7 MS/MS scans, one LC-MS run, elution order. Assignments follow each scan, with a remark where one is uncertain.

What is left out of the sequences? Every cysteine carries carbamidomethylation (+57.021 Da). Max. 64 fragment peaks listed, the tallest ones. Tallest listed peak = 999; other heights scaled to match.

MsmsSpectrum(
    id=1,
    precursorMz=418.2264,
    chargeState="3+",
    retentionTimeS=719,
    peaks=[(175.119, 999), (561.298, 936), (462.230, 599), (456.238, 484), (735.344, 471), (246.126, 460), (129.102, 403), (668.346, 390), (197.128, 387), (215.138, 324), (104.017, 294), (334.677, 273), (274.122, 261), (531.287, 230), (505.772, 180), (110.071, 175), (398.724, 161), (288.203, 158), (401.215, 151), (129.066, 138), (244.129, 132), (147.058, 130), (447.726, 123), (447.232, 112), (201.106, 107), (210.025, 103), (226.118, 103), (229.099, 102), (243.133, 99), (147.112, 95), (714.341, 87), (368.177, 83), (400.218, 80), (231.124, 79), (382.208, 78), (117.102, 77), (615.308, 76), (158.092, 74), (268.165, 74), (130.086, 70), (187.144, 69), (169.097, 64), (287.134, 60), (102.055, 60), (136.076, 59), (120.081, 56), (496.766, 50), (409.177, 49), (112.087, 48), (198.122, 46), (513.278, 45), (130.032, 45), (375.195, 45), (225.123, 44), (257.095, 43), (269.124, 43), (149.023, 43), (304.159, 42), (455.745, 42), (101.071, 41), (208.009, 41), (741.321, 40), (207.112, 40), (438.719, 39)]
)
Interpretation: EIVN(deam)KHNELR
Estimated confidence: 99%
Alternative assignments: none
PTMs: deamidation on N4
Precursor error: +0.2 ppm
Explained intensity: 39%
Residues the ladder does not order: E1-I2, N7-E8
Fragment ions:
* 102.055 = a1
* 110.071 = Imm-H
* 112.087 = Imm-R-NH3
* 158.092 = y1-NH3
* 175.119 = y1
* 215.138 = a2
* 225.123 = b2-H2O
* 243.133 = b2
* 288.203 = y2
* 334.677 = y5²⁺
* 398.724 = y6²⁺
* 400.218 = y3-NH3
* 447.232 = y7-H2O²⁺
* 447.726 = y7-NH3²⁺
* 456.238 = y7²⁺
* 496.766 = y8-H2O²⁺
* 505.772 = y8²⁺
* 513.278 = y4-H2O
* 531.287 = y4
* 668.346 = y5

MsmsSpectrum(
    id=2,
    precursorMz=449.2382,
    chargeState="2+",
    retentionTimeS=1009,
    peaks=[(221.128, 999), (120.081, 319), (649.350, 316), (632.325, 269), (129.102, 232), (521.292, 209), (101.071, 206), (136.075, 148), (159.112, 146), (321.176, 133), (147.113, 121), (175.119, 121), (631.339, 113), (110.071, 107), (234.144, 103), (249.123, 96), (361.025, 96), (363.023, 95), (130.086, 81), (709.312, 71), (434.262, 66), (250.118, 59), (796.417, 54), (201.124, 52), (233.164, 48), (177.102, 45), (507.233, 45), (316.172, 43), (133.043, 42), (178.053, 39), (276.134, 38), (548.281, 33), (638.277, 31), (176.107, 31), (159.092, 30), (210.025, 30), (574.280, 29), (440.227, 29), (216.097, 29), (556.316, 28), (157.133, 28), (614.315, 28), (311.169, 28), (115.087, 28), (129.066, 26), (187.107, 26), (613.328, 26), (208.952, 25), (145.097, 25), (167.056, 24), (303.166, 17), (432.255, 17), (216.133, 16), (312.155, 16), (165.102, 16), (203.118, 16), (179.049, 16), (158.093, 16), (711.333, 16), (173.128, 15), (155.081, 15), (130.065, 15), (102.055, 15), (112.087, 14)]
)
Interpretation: TFQSLSSK
Estimated confidence: 99%
Alternative assignments: none
PTMs: none
Precursor error: +1.7 ppm
Explained intensity: 68%
Residues the ladder does not order: none
Fragment ions:
* 101.071 = Imm-Q
* 120.081 = Imm-F
* 129.102 = y1-H2O
* 130.086 = y1-NH3
* 147.113 = y1
* 173.128 = SL-CO internal
* 201.124 = SL internal
* 216.097 = QS internal
* 216.133 = y2-H2O
* 221.128 = a2
* 234.144 = y2
* 249.123 = b2
* 276.134 = FQ internal
* 303.166 = y3-H2O
* 316.172 = y6-H2O²⁺
* 321.176 = y3
* 434.262 = y4
* 440.227 = precursor-H2O²⁺
* 521.292 = y5
* 631.339 = y6-H2O
* 632.325 = y6-NH3
* 649.350 = y6
* 796.417 = y7

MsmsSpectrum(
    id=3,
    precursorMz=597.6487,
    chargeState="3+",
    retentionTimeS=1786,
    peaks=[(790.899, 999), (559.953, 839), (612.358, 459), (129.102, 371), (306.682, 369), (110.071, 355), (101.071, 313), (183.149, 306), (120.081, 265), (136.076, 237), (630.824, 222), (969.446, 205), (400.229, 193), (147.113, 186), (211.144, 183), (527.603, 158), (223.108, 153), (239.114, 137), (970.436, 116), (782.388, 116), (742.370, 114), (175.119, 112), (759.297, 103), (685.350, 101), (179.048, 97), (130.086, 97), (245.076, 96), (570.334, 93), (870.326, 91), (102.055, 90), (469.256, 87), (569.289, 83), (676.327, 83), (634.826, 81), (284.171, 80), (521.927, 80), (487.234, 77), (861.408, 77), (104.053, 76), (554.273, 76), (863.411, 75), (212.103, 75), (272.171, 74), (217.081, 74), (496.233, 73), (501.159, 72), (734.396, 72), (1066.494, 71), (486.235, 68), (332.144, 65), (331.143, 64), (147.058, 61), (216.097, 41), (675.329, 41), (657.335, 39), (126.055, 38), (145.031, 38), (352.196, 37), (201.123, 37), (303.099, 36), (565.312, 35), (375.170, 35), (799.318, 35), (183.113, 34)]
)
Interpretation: LPPNTGYALHDPSRPR
Estimated confidence: 90%
Alternative assignments: none
PTMs: none
Precursor error: +1.1 ppm
Explained intensity: 49%
Residues the ladder does not order: G6-D11, P12-R14
Fragment ions:
* 110.071 = Imm-H
* 136.076 = Imm-Y
* 175.119 = y1
* 183.149 = a2
* 211.144 = b2
* 272.171 = y2
* 306.682 = y5²⁺
* 527.603 = y14³⁺
* 559.953 = y15³⁺
* 612.358 = y5
* 634.826 = y11²⁺
* 685.350 = y12²⁺
* 742.370 = y13²⁺
* 782.388 = y14-NH3²⁺
* 790.899 = y14²⁺

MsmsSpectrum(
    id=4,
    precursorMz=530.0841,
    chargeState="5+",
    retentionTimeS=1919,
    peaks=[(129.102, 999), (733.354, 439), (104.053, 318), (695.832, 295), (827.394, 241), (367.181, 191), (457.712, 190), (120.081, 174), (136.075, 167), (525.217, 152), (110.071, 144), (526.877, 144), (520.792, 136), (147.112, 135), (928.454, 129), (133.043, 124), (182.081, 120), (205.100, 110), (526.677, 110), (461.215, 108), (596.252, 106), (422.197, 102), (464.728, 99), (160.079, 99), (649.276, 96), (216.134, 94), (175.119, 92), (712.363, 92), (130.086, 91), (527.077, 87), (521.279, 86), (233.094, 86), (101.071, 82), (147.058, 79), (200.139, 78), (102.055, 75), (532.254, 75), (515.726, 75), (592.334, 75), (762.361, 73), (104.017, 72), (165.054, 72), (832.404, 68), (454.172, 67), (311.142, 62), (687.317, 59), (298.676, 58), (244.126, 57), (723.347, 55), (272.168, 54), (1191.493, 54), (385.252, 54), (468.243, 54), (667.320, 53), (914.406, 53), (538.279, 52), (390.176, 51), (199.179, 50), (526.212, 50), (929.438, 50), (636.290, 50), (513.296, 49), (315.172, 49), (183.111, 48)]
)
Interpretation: KLECLKEPGKTSVESKVPTQMEK
Estimated confidence: 60%
Alternative assignments: none
Fragment ions:
* 101.071 = Imm-Q
* 102.055 = Imm-E
* 104.053 = Imm-M
* 129.102 = y1-H2O
* 130.086 = y1-NH3
* 133.043 = Imm-C(cam)
* 147.112 = y1
* 367.181 = y6²⁺
* 526.677 = precursor-NH3⁵⁺
* 526.877 = precursor-NH3⁵⁺+i
* 527.077 = precursor-NH3⁵⁺+2i
* 592.334 = b10²⁺
* 733.354 = y6

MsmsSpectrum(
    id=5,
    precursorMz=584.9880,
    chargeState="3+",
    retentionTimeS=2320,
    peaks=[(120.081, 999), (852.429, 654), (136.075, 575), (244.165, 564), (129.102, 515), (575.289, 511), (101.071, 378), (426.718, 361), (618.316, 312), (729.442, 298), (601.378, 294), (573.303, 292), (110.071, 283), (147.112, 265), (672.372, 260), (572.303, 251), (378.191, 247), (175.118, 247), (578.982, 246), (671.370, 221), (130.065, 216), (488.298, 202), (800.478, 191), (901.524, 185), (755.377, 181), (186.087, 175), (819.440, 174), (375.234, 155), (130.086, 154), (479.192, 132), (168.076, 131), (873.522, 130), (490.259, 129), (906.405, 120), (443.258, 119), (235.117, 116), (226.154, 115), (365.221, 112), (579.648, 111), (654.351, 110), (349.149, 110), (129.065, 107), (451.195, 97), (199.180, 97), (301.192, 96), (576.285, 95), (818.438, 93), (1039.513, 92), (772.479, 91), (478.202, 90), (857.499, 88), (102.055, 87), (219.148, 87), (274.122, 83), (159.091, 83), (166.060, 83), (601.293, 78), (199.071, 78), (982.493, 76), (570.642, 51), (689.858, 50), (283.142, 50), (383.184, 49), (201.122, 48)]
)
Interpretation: RALFLQATPHQDISR
Estimated confidence: 99%
Alternative assignments: none
PTMs: none
Precursor error: -0.5 ppm
Explained intensity: 49%
Residues the ladder does not order: R1-F4, I13-S14
Fragment ions:
* 101.071 = Imm-Q
* 110.071 = Imm-H
* 120.081 = Imm-F
* 175.118 = y1
* 201.122 = IS internal
* 235.117 = PH internal
* 301.192 = b5²⁺
* 365.221 = b6²⁺
* 375.234 = y3
* 378.191 = y6²⁺
* 426.718 = y7²⁺
* 478.202 = PHQD internal
* 488.298 = b4
* 490.259 = y4
* 578.982 = precursor-H2O³⁺
* 601.293 = y5-NH3
* 601.378 = b5
* 618.316 = y5
* 689.858 = b12²⁺
* 729.442 = b6
* 755.377 = y6
* 772.479 = a7
* 800.478 = b7
* 852.429 = y7
* 873.522 = a8
* 901.524 = b8
Looks chimeric with: QGYFVEAQPK [z=2] - y1 147.112, b2 186.087, y2 244.165, b3 349.149, y4 443.258, y5 572.303, y6 671.370, y7 818.438

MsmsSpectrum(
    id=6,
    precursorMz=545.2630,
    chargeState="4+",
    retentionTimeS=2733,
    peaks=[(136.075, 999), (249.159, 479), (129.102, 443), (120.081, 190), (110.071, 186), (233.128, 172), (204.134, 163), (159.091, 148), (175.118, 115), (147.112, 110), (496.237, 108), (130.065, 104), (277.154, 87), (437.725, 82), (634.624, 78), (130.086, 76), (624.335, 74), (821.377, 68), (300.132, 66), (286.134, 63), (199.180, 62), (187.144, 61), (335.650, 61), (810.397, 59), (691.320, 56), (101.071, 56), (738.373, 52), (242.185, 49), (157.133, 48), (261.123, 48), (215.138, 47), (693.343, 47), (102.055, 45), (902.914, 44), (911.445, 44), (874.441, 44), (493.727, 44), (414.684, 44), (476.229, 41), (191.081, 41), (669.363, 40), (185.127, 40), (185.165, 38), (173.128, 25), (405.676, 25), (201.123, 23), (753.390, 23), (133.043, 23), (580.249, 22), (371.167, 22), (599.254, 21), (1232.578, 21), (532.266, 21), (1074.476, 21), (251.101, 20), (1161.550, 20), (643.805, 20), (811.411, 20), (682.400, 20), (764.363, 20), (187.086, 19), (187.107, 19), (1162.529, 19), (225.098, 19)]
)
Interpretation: YLPYNSHAASYTWKYEGK
Estimated confidence: 99%
Alternative assignments: none
PTMs: none
Precursor error: +0.5 ppm
Explained intensity: 67%
Residues the ladder does not order: Y1-L2, S6-A8, S10-Y11, Y15-E16
Fragment ions:
* 102.055 = Imm-E
* 110.071 = Imm-H
* 129.102 = y1-H2O
* 130.086 = y1-NH3
* 136.075 = Imm-Y
* 147.112 = y1
* 159.091 = Imm-W
* 187.107 = y2-NH3
* 204.134 = y2
* 225.098 = SH internal
* 233.128 = PY-CO internal
* 249.159 = a2
* 251.101 = SY internal
* 261.123 = PY internal
* 277.154 = b2
* 496.237 = y4
* 599.254 = PYNSH internal
* 624.335 = y5
* 634.624 = y16³⁺
* 643.805 = y11-NH3²⁺
* 764.363 = y13²⁺
* 810.397 = y6
* 821.377 = y14²⁺
* 902.914 = y15²⁺
* 911.445 = y7
* 1161.550 = y9
* 1232.578 = y10

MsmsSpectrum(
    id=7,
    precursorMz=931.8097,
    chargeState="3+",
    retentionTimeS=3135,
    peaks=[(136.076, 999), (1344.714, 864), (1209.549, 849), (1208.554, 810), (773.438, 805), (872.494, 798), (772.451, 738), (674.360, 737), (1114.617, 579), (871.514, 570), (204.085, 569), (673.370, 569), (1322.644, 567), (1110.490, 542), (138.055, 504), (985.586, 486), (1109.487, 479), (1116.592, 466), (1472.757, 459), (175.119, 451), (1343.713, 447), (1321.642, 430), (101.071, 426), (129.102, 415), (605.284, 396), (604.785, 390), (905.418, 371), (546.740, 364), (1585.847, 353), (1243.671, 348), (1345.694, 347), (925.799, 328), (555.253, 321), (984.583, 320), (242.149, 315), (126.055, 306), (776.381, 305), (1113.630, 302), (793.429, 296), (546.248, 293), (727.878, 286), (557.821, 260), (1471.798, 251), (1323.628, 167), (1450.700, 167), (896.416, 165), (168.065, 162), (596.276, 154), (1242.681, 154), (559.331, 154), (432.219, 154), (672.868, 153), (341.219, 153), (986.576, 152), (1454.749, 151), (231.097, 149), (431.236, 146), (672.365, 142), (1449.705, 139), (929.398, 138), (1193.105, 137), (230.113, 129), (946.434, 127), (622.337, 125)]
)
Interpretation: GRTQGGSQSSYVLQTEELVVN(deam)KQQR
Estimated confidence: 65%
Alternative assignments: GRTQGGSQSSYVLQ(deam)TEELVVNKQQR (prob. 30%)
Fragment ions for the first candidate:
* 101.071 = Imm-Q
* 136.076 = Imm-Y
* 175.119 = y1
* 230.113 = TQ internal
* 231.097 = TE internal
* 242.149 = LQ internal
* 341.219 = VLQ internal
* 431.236 = y3
* 546.248 = b11-H2O²⁺
* 546.740 = b11-NH3²⁺
* 555.253 = b11²⁺
* 557.821 = y9²⁺
* 559.331 = y4
* 596.276 = b12-NH3²⁺
* 604.785 = b12²⁺
* 605.284 = b12²⁺+i
* 622.337 = y10²⁺
* 672.868 = y11²⁺
* 674.360 = y5
* 727.878 = y12-H2O²⁺
* 773.438 = y6
* 793.429 = y13²⁺
* 872.494 = y7
* 896.416 = b17-NH3²⁺
* 925.799 = precursor-H2O³⁺
* 929.398 = b10-NH3
* 946.434 = b10
* 985.586 = y8
* 1109.487 = b11
* 1110.490 = b11+i
* 1114.617 = y9
* 1208.554 = b12
* 1209.549 = b12+i
* 1243.671 = y10
* 1321.642 = b13
* 1322.644 = b13+i
* 1344.714 = y11
* 1449.705 = b14
* 1450.700 = b14+i
* 1454.749 = y12-H2O
* 1472.757 = y12
* 1585.847 = y13

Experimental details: Sample species: Homo sapiens. The sample was digested using trypsin. Peptides were fragmented with HCD.